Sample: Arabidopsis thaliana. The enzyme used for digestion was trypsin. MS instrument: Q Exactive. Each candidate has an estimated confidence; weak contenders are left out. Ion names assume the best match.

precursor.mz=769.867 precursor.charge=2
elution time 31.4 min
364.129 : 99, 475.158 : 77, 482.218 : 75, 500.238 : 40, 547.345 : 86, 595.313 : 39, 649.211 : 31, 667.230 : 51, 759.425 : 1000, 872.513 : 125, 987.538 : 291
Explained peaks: 547.345: y5 | 759.425: y7 | 872.513: y8 | 987.538: y9 | 667.230: b6 | 649.211: b6-H2O | 500.238: PDSVT internal
Sequence: SSETM(ox)DIPDSVTIK, probability 90%
Mods: oxidation on M5 | Calculated monoisotopic mass: 1537.7182 Da | Matched intensity: 85% | Cleavages seen: 4 of 13 | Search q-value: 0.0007 | Residues whose order the peaks leave open: S1-M5, P8-D9, S10-K14